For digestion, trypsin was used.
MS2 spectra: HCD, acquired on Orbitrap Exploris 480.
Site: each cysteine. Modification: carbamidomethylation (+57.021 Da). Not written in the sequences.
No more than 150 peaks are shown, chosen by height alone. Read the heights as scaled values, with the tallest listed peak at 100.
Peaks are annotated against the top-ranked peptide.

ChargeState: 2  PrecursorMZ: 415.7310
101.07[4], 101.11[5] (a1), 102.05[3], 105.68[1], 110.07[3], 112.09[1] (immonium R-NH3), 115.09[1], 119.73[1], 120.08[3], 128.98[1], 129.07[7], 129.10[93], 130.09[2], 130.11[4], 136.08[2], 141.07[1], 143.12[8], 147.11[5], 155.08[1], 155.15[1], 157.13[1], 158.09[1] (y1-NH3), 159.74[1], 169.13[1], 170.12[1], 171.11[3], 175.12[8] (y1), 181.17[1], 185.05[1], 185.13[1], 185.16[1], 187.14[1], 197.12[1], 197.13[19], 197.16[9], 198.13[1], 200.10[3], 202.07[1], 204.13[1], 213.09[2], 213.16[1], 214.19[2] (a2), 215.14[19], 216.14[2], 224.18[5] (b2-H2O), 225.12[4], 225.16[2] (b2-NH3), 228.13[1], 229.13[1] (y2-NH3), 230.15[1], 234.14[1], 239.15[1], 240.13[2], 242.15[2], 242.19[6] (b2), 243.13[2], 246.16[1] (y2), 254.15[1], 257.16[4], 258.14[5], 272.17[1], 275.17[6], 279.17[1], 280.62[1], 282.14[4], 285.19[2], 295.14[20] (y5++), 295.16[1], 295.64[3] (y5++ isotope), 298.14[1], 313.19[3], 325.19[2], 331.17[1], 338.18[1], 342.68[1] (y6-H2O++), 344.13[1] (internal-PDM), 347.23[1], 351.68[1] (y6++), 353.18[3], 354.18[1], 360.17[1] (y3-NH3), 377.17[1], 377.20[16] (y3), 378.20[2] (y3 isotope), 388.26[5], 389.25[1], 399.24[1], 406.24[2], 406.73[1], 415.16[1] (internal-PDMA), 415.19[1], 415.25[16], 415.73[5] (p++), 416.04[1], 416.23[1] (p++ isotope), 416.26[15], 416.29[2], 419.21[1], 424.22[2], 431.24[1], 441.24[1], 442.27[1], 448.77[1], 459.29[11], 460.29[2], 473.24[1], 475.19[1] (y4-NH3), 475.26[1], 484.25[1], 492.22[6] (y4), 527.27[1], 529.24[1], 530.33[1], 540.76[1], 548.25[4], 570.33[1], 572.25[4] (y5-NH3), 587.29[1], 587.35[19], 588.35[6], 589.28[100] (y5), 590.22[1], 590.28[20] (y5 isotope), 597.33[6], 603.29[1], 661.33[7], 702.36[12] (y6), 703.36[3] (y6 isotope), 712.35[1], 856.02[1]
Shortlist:
* KLPDMAR - 98%
Formula: C35H63N11O10S | Precursor error: -0.7 ppm | Explained intensity: 37% | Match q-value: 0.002 | Protein: Sec-independent protein translocase protein TatA (tatA, D6BAC4) | Residues: 25-31 | Taxon: Streptomyces albidoflavus | Residues whose order the peaks leave open: none
Further peaks fit a co-eluting peptide: EIGAAIQK, charge 2, m/z 415.24; its peaks: y1 147.11, b2 243.13, y2 275.17, y3 388.26, y4 459.29, y5 530.33, y6 587.35